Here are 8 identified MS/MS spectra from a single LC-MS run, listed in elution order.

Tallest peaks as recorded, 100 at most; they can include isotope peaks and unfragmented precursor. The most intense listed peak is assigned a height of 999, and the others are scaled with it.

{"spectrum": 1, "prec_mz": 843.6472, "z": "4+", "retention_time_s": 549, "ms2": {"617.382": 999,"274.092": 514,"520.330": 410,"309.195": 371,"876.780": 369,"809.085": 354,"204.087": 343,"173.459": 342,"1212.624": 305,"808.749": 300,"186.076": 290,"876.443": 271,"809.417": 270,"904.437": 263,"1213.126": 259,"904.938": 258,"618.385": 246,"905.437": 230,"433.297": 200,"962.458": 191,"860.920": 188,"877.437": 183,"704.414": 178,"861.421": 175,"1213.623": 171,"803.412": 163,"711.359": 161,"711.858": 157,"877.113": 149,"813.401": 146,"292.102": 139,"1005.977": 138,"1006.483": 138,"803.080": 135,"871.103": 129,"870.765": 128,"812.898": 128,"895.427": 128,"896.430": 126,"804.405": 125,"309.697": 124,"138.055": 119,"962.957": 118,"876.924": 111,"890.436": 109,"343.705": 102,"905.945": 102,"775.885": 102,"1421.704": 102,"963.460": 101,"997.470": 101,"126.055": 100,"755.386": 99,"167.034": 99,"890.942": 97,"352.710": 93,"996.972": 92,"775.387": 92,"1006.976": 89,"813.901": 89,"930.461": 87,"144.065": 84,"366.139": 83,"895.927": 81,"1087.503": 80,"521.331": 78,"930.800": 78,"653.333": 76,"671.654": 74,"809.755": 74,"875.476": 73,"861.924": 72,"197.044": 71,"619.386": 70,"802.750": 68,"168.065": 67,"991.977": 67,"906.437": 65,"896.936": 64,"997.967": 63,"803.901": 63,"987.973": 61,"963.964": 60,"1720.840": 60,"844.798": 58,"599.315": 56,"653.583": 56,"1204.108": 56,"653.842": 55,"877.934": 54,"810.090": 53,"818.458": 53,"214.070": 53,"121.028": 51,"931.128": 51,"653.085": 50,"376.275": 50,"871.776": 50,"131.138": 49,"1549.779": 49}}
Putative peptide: (+229.16)-AHRGTQNPSQDQGNSPSGK(+229.16), carrying O-linked sugar of composition HexNAc1Hex1NeuAc2 (+947.323 Da) at an undetermined site
Confidence: fairly high
Fragment matches: 131.138 reporter, 138.055 oxonium HexNAc fragment, 144.065 oxonium HexNAc fragment, 168.065 oxonium HexNAc-2H2O, 186.076 oxonium HexNAc-H2O, 204.087 oxonium HexNAc, 274.092 oxonium NeuAc-H2O, 292.102 oxonium NeuAc, 309.195 y4^2, 309.697 y4^2 isotope, 343.705 y5-18^2, 352.710 y5^2, 366.139 oxonium HexHexNAc, 376.275 y1, 433.297 y2, 520.330 y3, 521.331 y3 isotope, 617.382 y4, 618.385 y4 isotope, 619.386 y4 2nd isotope, 704.414 y5, 711.359 b11^2, 711.858 b11^2 isotope, 775.387 b12^2, 775.885 b12^2 isotope, 803.901 b13^2, 808.749 Y0^3, 809.085 Y0^3 isotope, 809.417 Y0^3 2nd isotope, 809.755 Y0^3 3rd isotope, 818.458 y6, 860.920 b14^2, 861.421 b14^2 isotope, 861.924 b14^2 2nd isotope, 875.476 y7, 876.443 Y1^3, 876.780 Y1^3 isotope, 877.113 Y1^3 2nd isotope, 895.427 b15-18^2, 895.927 b15-18^2 isotope, 896.430 b15-18^2 2nd isotope, 896.936 b15-18^2 3rd isotope, 904.437 b15^2, 904.938 b15^2 isotope, 905.437 b15^2 2nd isotope, 905.945 b15^2 3rd isotope, 987.973 b17-17^2, 1212.624 Y0^2, 1213.126 Y0^2 isotope, 1213.623 Y0^2 2nd isotope, 1421.704 b11, 1549.779 b12, 1720.840 b14

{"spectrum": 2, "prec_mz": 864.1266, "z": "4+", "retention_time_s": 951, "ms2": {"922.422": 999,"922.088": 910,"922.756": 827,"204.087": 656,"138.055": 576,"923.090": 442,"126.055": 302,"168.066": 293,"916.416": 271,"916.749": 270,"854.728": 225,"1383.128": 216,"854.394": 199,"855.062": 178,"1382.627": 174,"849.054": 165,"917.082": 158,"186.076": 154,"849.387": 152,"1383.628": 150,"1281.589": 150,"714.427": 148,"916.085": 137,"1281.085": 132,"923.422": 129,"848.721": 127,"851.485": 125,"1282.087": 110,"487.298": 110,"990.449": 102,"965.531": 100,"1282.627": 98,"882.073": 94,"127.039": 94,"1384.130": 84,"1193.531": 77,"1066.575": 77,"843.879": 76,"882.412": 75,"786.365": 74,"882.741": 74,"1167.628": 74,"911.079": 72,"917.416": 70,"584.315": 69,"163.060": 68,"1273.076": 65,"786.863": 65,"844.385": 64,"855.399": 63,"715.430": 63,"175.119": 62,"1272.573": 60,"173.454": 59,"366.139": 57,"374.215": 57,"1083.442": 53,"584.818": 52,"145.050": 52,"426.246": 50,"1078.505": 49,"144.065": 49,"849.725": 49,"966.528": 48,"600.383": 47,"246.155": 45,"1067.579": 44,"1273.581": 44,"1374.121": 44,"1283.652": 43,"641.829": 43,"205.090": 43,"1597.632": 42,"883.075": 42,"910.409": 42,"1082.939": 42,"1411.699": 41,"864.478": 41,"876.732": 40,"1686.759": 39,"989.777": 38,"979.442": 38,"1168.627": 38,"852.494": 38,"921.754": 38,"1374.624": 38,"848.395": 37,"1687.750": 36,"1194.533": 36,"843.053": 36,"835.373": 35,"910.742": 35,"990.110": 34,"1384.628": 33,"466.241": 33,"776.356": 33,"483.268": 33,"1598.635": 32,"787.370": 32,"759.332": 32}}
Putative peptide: (+229.16)-GAC(+57.02)N(+892.32)GSVDC(+57.02)EDTTNHNILQAR
Confidence: fairly high
Cleavages seen: 15 of 20
Taxon: Homo sapiens
Fragment matches: 138.055 oxonium HexNAc fragment, 144.065 oxonium HexNAc fragment, 168.066 oxonium HexNAc-2H2O, 175.119 y1, 186.076 oxonium HexNAc-H2O, 204.087 oxonium HexNAc, 205.090 oxonium HexNAc isotope, 246.155 y2, 366.139 oxonium HexHexNAc, 374.215 y3, 426.246 y7^2, 483.268 y8^2, 487.298 y4, 584.315 y10^2, 584.818 y10^2 isotope, 600.383 y5, 641.829 y11^2, 714.427 y6, 715.430 y6 isotope, 759.332 b6-17, 776.356 b6, 786.365 y13^2, 786.863 y13^2 isotope, 787.370 y13^2 2nd isotope, 835.373 y14-17^2, 843.879 y14^2, 844.385 y14^2 isotope, 851.485 y7, 852.494 y7 isotope, 854.394 Y0^3, 854.728 Y0^3 isotope, 855.062 Y0^3 2nd isotope, 855.399 Y0^3 3rd isotope, 922.088 Y1^3, 922.422 Y1^3 isotope, 922.756 Y1^3 2nd isotope, 923.090 Y1^3 3rd isotope, 965.531 y8, 966.528 y8 isotope, 989.777 Y2^3, 990.110 Y2^3 isotope, 990.449 b8, 1066.575 y9, 1067.579 y9 isotope, 1167.628 y10, 1168.627 y10 isotope, 1281.085 Y0^2, 1281.589 Y0^2 isotope, 1282.087 Y0^2 2nd isotope, 1382.627 Y1^2, 1383.128 Y1^2 isotope, 1383.628 Y1^2 2nd isotope, 1384.130 Y1^2 3rd isotope, 1411.699 y12, 1686.759 y14, 1687.750 y14 isotope

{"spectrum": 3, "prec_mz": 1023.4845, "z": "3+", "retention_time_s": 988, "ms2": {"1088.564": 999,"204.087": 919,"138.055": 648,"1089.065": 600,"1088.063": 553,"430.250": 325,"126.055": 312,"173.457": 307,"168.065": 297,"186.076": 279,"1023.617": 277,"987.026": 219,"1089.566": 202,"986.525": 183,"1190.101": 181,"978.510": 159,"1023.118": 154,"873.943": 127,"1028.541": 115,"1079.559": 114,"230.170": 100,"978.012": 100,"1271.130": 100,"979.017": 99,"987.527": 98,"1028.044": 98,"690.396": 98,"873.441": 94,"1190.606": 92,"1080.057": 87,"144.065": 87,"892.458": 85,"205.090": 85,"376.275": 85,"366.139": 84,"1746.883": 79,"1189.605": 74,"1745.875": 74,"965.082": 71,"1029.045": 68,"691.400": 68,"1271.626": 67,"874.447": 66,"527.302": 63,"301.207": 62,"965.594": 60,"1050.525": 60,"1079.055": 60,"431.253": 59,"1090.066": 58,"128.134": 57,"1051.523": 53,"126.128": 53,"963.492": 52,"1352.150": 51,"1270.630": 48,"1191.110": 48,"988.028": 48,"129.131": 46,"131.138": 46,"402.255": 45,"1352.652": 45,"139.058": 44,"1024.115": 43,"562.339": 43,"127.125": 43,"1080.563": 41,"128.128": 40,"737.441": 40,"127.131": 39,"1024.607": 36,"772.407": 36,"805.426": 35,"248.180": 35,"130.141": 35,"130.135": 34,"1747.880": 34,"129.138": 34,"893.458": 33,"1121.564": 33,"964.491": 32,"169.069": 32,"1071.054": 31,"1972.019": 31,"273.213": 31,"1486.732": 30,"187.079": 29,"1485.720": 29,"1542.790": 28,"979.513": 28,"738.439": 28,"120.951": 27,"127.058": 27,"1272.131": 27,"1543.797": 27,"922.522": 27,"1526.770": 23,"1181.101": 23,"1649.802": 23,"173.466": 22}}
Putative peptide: (+229.16)-AEPPLN(+1095.40)ASASDQGEK(+229.16) via the M+1 peak
Confidence: fairly high
Cleavages seen: 12 of 14
Taxon: Homo sapiens
Fragment matches: 126.128 reporter, 127.125 reporter, 127.131 reporter, 128.128 reporter, 128.134 reporter, 129.131 reporter, 129.138 reporter, 130.135 reporter, 130.141 reporter, 131.138 reporter, 138.055 oxonium HexNAc fragment, 139.058 oxonium HexNAc fragment isotope, 144.065 oxonium HexNAc fragment, 168.065 oxonium HexNAc-2H2O, 169.069 oxonium HexNAc-2H2O isotope, 186.076 oxonium HexNAc-H2O, 187.079 oxonium HexNAc-H2O isotope, 204.087 oxonium HexNAc, 205.090 oxonium HexNAc isotope, 230.170 intact tag, 273.213 a1, 301.207 b1, 366.139 oxonium HexHexNAc, 376.275 y1, 402.255 a2, 430.250 b2, 431.253 b2 isotope, 527.302 b3, 562.339 y3, 690.396 y4, 691.400 y4 isotope, 737.441 b5, 738.439 b5 isotope, 805.426 y5, 892.458 y6, 893.458 y6 isotope, 922.522 b7, 963.492 y7, 964.491 y7 isotope, 986.525 Y0^2, 987.026 Y0^2 isotope, 987.527 Y0^2 2nd isotope, 988.028 Y0^2 3rd isotope, 1050.525 y8, 1051.523 y8 isotope, 1088.063 Y1^2, 1088.564 Y1^2 isotope, 1089.065 Y1^2 2nd isotope, 1089.566 Y1^2 3rd isotope, 1121.564 y9, 1189.605 Y2^2, 1190.101 Y2^2 isotope, 1190.606 Y2^2 2nd isotope, 1191.110 Y2^2 3rd isotope, 1270.630 Y3^2, 1271.130 Y3^2 isotope, 1271.626 Y3^2 2nd isotope, 1272.131 Y3^2 3rd isotope, 1542.790 y13, 1543.797 y13 isotope, 1972.019 Y0

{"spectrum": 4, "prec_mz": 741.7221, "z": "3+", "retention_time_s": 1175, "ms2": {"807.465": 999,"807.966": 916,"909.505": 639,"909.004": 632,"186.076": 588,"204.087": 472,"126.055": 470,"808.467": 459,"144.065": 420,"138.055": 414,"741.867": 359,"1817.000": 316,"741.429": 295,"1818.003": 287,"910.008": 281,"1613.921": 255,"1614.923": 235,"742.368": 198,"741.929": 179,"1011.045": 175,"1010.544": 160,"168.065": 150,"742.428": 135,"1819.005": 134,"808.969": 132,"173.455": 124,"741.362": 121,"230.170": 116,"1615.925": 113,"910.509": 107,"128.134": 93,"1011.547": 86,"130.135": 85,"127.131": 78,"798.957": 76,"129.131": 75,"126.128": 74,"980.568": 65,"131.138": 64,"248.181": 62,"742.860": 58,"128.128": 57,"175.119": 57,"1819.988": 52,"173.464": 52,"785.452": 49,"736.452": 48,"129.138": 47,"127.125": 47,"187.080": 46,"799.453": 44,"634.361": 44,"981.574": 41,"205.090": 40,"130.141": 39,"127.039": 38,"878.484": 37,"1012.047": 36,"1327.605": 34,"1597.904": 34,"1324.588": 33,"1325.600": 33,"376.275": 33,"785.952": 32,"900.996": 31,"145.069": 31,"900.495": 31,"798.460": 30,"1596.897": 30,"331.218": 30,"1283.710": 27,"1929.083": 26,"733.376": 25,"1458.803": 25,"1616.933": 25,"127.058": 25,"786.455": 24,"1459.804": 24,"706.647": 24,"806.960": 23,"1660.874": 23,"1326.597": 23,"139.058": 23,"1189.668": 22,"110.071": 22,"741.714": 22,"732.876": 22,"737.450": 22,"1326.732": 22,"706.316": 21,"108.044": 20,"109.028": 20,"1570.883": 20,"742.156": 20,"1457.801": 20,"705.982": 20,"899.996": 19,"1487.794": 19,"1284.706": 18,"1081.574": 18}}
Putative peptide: (+229.16)-TTTTPFPTIHLR + O-linked sugar of composition HexNAc3 (+609.238 Da) (site open)
Confidence: fairly high
Fragment matches: 110.071 immonium H, 126.128 reporter, 127.125 reporter, 127.131 reporter, 128.128 reporter, 128.134 reporter, 129.131 reporter, 129.138 reporter, 130.135 reporter, 130.141 reporter, 131.138 reporter, 138.055 oxonium HexNAc fragment, 139.058 oxonium HexNAc fragment isotope, 144.065 oxonium HexNAc fragment, 145.069 oxonium HexNAc fragment isotope, 168.065 oxonium HexNAc-2H2O, 175.119 y1, 186.076 oxonium HexNAc-H2O, 187.080 oxonium HexNAc-H2O isotope, 204.087 oxonium HexNAc, 205.090 oxonium HexNAc isotope, 230.170 intact tag, 331.218 b1, 634.361 b4, 736.452 y6, 737.450 y6 isotope, 807.465 Y0^2, 807.966 Y0^2 isotope, 808.467 Y0^2 2nd isotope, 808.969 Y0^2 3rd isotope, 878.484 b6, 909.004 Y1^2, 909.505 Y1^2 isotope, 910.008 Y1^2 2nd isotope, 910.509 Y1^2 3rd isotope, 980.568 y8, 981.574 y8 isotope, 1189.668 b9, 1283.710 y11, 1284.706 y11 isotope, 1326.732 b10, 1613.921 Y0, 1614.923 Y0 isotope, 1615.925 Y0 2nd isotope, 1616.933 Y0 3rd isotope, 1817.000 Y1, 1818.003 Y1 isotope, 1819.005 Y1 2nd isotope

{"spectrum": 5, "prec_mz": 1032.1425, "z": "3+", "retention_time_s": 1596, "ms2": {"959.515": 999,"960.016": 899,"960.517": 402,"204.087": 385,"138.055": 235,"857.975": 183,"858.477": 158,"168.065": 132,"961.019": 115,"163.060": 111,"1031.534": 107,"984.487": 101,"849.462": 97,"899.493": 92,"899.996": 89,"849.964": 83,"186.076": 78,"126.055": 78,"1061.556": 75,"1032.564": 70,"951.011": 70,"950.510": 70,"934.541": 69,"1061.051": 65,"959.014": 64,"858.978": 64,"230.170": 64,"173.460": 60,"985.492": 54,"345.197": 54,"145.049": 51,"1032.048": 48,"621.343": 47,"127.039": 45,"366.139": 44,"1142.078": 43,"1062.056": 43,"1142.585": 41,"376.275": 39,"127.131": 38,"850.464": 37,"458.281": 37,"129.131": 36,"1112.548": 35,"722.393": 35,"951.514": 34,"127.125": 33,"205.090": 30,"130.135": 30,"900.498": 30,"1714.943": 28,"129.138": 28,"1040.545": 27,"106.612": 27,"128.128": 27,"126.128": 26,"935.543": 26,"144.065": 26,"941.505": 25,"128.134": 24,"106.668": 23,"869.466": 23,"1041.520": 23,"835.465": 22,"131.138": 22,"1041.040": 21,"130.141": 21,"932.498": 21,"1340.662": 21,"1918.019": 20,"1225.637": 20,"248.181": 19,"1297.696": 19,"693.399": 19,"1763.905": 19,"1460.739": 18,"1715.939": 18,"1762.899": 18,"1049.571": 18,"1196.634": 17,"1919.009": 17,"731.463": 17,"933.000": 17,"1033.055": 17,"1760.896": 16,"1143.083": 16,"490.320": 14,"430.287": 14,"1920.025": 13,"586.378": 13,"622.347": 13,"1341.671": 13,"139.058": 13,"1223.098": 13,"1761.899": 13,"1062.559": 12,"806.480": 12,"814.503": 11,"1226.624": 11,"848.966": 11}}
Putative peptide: (+229.16)-DIYTFDGALN(+1378.48)K(+229.16) via the M+1 peak
Confidence: fairly high
Cleavages seen: 10 of 10
Taxon: Homo sapiens
Fragment matches: 126.128 reporter, 127.125 reporter, 127.131 reporter, 128.128 reporter, 128.134 reporter, 129.131 reporter, 129.138 reporter, 130.135 reporter, 130.141 reporter, 131.138 reporter, 138.055 oxonium HexNAc fragment, 139.058 oxonium HexNAc fragment isotope, 144.065 oxonium HexNAc fragment, 168.065 oxonium HexNAc-2H2O, 186.076 oxonium HexNAc-H2O, 204.087 oxonium HexNAc, 205.090 oxonium HexNAc isotope, 230.170 intact tag, 345.197 b1, 366.139 oxonium HexHexNAc, 376.275 y1, 430.287 a2, 458.281 b2, 490.320 y2, 586.378 y3-17, 621.343 b3, 622.347 b3 isotope, 722.393 b4, 731.463 y5, 857.975 Y0^2, 858.477 Y0^2 isotope, 858.978 Y0^2 2nd isotope, 869.466 b5, 959.515 Y1^2, 960.016 Y1^2 isotope, 960.517 Y1^2 2nd isotope, 961.019 Y1^2 3rd isotope, 984.487 b6, 985.492 b6 isotope, 1041.520 b7, 1061.051 Y2^2, 1061.556 Y2^2 isotope, 1062.056 Y2^2 2nd isotope, 1062.559 Y2^2 3rd isotope, 1112.548 b8, 1142.078 Y3^2, 1142.585 Y3^2 isotope, 1143.083 Y3^2 2nd isotope, 1223.098 Y4^2, 1225.637 b9, 1714.943 Y0, 1715.939 Y0 isotope, 1918.019 Y1, 1919.009 Y1 isotope, 1920.025 Y1 2nd isotope

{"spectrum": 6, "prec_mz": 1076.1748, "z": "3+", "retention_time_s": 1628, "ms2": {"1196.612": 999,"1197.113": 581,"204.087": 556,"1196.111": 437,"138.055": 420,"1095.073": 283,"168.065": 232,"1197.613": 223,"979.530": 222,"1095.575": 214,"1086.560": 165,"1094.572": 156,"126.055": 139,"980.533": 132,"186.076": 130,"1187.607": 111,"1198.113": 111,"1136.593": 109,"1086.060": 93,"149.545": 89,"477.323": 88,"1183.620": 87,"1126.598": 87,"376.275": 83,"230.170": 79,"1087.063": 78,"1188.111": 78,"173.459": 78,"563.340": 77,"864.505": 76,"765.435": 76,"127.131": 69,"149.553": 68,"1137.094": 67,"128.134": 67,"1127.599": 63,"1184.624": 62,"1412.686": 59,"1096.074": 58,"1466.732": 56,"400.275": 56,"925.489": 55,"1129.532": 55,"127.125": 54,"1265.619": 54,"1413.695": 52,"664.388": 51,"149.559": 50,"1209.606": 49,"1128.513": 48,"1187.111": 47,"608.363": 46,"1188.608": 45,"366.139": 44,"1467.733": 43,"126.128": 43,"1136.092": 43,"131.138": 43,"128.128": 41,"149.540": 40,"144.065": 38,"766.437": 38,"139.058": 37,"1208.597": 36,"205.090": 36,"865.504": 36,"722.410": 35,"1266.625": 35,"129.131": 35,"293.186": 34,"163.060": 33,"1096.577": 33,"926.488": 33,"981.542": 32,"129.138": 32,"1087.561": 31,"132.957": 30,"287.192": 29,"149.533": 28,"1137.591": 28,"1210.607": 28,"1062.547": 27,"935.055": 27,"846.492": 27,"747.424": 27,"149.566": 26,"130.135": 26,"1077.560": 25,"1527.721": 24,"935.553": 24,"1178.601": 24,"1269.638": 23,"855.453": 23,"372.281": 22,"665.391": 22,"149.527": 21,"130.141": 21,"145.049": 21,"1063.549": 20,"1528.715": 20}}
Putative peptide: (+229.16)-GLYTTVDFGPADNMTK(+229.16) plus an N-glycan near 1038 Da; its composition is open
Confidence: fairly high
Fragment matches: 126.128 reporter, 127.125 reporter, 127.131 reporter, 128.128 reporter, 128.134 reporter, 129.131 reporter, 129.138 reporter, 130.135 reporter, 130.141 reporter, 131.138 reporter, 138.055 oxonium HexNAc fragment, 139.058 oxonium HexNAc fragment isotope, 144.065 oxonium HexNAc fragment, 168.065 oxonium HexNAc-2H2O, 186.076 oxonium HexNAc-H2O, 204.087 oxonium HexNAc, 205.090 oxonium HexNAc isotope, 230.170 intact tag, 287.192 b1, 366.139 oxonium HexHexNAc, 372.281 a2, 376.275 y1, 400.275 b2, 477.323 y2, 563.340 b3, 608.363 y3, 664.388 b4, 665.391 b4 isotope, 722.410 y4, 747.424 b5-18, 765.435 b5, 766.437 b5 isotope, 846.492 b6-18, 864.505 b6, 865.504 b6 isotope, 979.530 b7, 980.533 b7 isotope, 981.542 b7 2nd isotope, 1062.547 y8, 1063.549 y8 isotope, 1094.572 Y0^2, 1095.073 Y0^2 isotope, 1095.575 Y0^2 2nd isotope, 1096.074 Y0^2 3rd isotope, 1126.598 b8, 1127.599 b8 isotope, 1183.620 b9, 1184.624 b9 isotope, 1196.111 Y1^2, 1196.612 Y1^2 isotope, 1197.113 Y1^2 2nd isotope, 1197.613 Y1^2 3rd isotope, 1209.606 y9, 1210.607 y9 isotope, 1466.732 b12, 1467.733 b12 isotope

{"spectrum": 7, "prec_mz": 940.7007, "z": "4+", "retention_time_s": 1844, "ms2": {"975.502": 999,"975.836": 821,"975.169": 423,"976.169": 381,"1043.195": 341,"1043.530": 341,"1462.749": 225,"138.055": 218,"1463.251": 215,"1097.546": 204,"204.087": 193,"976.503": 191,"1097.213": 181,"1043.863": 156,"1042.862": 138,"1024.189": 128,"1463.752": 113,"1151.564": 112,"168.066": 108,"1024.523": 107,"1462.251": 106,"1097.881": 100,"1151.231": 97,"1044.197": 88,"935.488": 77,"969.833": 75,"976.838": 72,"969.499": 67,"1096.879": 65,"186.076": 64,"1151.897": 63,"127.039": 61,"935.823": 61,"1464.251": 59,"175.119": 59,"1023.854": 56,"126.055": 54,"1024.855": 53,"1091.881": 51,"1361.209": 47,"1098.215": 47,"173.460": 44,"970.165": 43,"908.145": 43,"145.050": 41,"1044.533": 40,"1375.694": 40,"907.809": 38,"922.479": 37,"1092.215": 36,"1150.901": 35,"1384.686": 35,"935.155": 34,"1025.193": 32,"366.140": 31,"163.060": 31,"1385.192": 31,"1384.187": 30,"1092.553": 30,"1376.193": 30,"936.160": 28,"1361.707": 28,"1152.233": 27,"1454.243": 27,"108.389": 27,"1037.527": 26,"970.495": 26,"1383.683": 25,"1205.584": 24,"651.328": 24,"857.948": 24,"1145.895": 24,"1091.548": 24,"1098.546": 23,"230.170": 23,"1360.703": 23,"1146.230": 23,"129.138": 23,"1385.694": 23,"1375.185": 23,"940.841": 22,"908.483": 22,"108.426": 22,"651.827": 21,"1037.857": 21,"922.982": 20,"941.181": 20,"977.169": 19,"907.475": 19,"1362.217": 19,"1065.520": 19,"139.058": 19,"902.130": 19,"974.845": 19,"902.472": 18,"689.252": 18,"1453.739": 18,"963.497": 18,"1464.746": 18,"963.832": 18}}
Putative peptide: (+229.16)-TN(+1038.38)STFVQALVEHVK(+229.16)EEC(+57.02)DR via the M+1 peak
Confidence: fairly high
Cleavages seen: 3 of 18
Taxon: Homo sapiens
Fragment matches: 129.138 reporter, 138.055 oxonium HexNAc fragment, 139.058 oxonium HexNAc fragment isotope, 168.066 oxonium HexNAc-2H2O, 175.119 y1, 186.076 oxonium HexNAc-H2O, 204.087 oxonium HexNAc, 230.170 intact tag, 366.140 oxonium HexHexNAc, 651.328 y8^2, 651.827 y8^2 isotope, 907.475 Y0^3, 907.809 Y0^3 isotope, 908.145 Y0^3 2nd isotope, 908.483 Y0^3 3rd isotope, 975.169 Y1^3, 975.502 Y1^3 isotope, 975.836 Y1^3 2nd isotope, 976.169 Y1^3 3rd isotope, 1023.854 Y1+Fuc^3, 1024.189 Y1+Fuc^3 isotope, 1024.523 Y1+Fuc^3 2nd isotope, 1024.855 Y1+Fuc^3 3rd isotope, 1042.862 Y2^3, 1043.195 Y2^3 isotope, 1043.530 Y2^3 2nd isotope, 1043.863 Y2^3 3rd isotope, 1065.520 y6, 1096.879 Y3^3, 1097.213 Y3^3 isotope, 1097.546 Y3^3 2nd isotope, 1097.881 Y3^3 3rd isotope, 1150.901 Y4^3, 1151.231 Y4^3 isotope, 1151.564 Y4^3 2nd isotope, 1151.897 Y4^3 3rd isotope, 1360.703 Y0^2, 1361.209 Y0^2 isotope, 1361.707 Y0^2 2nd isotope, 1362.217 Y0^2 3rd isotope, 1462.251 Y1^2, 1462.749 Y1^2 isotope, 1463.251 Y1^2 2nd isotope, 1463.752 Y1^2 3rd isotope

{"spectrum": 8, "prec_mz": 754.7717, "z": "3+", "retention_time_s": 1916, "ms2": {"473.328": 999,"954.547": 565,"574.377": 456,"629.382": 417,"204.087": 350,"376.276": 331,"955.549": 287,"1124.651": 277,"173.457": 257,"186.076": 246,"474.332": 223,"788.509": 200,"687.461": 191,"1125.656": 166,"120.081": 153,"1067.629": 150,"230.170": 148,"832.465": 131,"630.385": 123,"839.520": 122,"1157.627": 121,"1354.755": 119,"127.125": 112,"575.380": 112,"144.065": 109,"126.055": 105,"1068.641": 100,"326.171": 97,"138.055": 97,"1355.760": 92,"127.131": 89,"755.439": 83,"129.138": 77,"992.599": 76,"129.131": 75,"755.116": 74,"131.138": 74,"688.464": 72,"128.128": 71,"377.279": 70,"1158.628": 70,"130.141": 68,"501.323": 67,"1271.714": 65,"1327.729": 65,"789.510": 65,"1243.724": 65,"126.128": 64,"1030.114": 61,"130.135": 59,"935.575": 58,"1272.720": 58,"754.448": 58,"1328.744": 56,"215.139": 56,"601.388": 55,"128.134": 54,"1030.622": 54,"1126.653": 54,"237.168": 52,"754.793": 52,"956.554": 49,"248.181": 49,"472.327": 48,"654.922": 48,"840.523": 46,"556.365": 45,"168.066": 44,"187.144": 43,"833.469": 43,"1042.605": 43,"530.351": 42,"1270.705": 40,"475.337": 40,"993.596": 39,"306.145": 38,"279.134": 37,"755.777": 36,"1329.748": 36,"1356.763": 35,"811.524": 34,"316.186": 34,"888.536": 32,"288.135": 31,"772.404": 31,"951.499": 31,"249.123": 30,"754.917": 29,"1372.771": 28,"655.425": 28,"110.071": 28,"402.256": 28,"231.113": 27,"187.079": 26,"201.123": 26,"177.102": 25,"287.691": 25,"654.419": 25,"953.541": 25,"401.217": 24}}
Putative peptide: (+229.16)-ATVQPLDLGFTITPK(+229.16) + O-linked sugar of composition HexNAc1 (+203.079 Da) (site open)
Confidence: fairly high
Fragment matches: 120.081 immonium F, 126.128 reporter, 127.125 reporter, 127.131 reporter, 128.128 reporter, 128.134 reporter, 129.131 reporter, 129.138 reporter, 130.135 reporter, 130.141 reporter, 131.138 reporter, 138.055 oxonium HexNAc fragment, 144.065 oxonium HexNAc fragment, 168.066 oxonium HexNAc-2H2O, 186.076 oxonium HexNAc-H2O, 187.079 oxonium HexNAc-H2O isotope, 187.144 int TI-28, 201.123 int TV, 204.087 oxonium HexNAc, 215.139 int TI, 230.170 intact tag, 231.113 int FT-18, 237.168 y2^2, 249.123 int FT, 287.691 y3^2, 288.135 int GFT-18, 306.145 int GFT, 316.186 int TIT, 326.171 int PLD, 376.276 y1, 377.279 y1 isotope, 402.256 b2, 473.328 y2, 474.332 y2 isotope, 475.337 y2 2nd isotope, 501.323 b3, 556.365 y3-18, 574.377 y3, 575.380 y3 isotope, 601.388 a4, 629.382 b4, 630.385 b4 isotope, 687.461 y4, 688.464 y4 isotope, 788.509 y5, 789.510 y5 isotope, 811.524 a6, 839.520 b6, 840.523 b6 isotope, 935.575 y6, 954.547 b7, 955.549 b7 isotope, 956.554 b7 2nd isotope, 992.599 y7, 993.596 y7 isotope, 1030.114 Y0^2, 1030.622 Y0^2 isotope, 1067.629 b8, 1068.641 b8 isotope, 1124.651 b9, 1125.656 b9 isotope, 1126.653 b9 2nd isotope, 1243.724 a10, 1271.714 b10, 1272.720 b10 isotope, 1354.755 b11-18, 1355.760 b11-18 isotope, 1356.763 b11-18 2nd isotope, 1372.771 b11

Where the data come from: The sample was taken from Homo sapiens. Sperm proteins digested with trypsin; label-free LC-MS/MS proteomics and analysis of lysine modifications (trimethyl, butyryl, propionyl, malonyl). Recorded for this sample: material: sperm from semen; clinical group: normal. Cleavage enzyme: trypsin. The spectra come from Orbitrap Fusion, and fragmentation was by HCD.